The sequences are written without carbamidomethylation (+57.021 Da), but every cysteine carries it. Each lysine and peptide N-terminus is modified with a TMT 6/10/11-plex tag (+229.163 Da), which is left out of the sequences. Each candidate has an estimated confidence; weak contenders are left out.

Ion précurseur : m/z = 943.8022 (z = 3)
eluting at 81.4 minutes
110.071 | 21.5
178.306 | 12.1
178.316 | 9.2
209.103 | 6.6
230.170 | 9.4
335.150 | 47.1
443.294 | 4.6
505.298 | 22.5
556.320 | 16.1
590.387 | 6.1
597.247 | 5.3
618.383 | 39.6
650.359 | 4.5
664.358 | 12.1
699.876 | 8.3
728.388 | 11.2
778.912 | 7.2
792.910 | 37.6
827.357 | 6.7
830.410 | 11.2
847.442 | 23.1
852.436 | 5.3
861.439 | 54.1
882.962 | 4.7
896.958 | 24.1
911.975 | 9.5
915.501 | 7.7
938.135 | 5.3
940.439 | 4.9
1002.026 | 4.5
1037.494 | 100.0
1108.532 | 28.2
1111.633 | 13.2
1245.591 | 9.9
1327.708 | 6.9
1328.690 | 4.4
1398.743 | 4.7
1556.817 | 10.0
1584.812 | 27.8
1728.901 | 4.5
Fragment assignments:
  110.071 imm(H)
  209.103 int HA
  230.170 tag ion
  335.150 y2+
  443.294 b2+
  556.320 b8++
  597.247 y4+
  664.358 b10++
  699.876 b11++
  728.388 b12++
  792.910 b13++
  827.357 y6+
  852.436 b14-H2O++
  861.439 b14++
  896.958 b15++
  938.135 parent-NH3+++
  940.439 y7+
  1002.026 b17++
  1037.494 y8+
  1108.532 y9+
  1111.633 b8+
  1245.591 y10+
  1327.708 b10+
  1398.743 b11+
  1556.817 a13+
  1584.812 b13+
First choice: GRPLTLEDSEAGEHAPLMVFDCR - very high, 99%
Calculated monoisotopic mass: 2828.3788 Da | Mass error: +2.1 ppm | Backbone bonds with an ion: 12 of 22 | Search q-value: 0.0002 | Protein: Uncharacterized protein AT4g32930 (At4g32930, O82636) | Observed mass: 2828.385 Da | Residues whose order the peaks leave open: G1-R2, P3-D8, S9-E10, M18-V19, F20-D21, C22-R23

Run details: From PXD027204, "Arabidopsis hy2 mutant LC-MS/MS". Sample: Arabidopsis thaliana. Experimental condition: strain: Col-4; material: seedlings; genotype: wild type; medium: half-strength Murashige and Skoog, 1% sucrose, agar; fraction: 5. Proteins were subjected to digestion with trypsin. Precursors were fragmented using HCD; instrument: Orbitrap Fusion Lumos.